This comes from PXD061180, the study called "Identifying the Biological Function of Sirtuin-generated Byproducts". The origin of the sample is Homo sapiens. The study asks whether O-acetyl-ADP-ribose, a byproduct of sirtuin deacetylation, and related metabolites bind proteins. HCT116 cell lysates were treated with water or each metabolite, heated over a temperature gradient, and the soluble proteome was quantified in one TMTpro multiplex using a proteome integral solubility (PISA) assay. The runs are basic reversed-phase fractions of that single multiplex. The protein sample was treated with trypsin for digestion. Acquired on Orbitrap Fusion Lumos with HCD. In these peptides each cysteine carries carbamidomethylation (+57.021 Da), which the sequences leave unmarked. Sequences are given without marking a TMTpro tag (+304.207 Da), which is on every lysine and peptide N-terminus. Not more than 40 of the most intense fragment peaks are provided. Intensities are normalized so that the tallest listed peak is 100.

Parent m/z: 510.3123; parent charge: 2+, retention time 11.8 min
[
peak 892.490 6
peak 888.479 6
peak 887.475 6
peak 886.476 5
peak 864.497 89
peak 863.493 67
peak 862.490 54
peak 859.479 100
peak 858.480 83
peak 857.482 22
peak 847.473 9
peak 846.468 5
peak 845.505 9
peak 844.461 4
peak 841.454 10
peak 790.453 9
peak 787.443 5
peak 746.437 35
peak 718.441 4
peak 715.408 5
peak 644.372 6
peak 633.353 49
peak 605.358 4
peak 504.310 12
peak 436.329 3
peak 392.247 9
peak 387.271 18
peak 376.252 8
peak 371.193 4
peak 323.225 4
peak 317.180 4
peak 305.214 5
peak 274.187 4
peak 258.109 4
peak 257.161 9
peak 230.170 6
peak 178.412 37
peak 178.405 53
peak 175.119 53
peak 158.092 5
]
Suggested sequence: AAGEIVR, 0.98
Mods: only the fixed ones
Calculated mass: 1018.6096 Da
Precursor mass error: +0.5 ppm
Share of listed intensity explained: 28%
Bonds covered: 5 of 6
Neutral mass: 1018.610 Da
Residues the ladder does not order: A2-G3
Explained peaks:
158.092  y1-NH3
175.119  y1
257.161  y2-NH3
258.109  int(AGE)
274.187  y2
305.214  intact tag
371.193  int(AGEI)
376.252  b1
387.271  y3
504.310  b3
605.358  a4
633.353  b4
644.372  y6
718.441  a5
746.437  b5
845.505  b6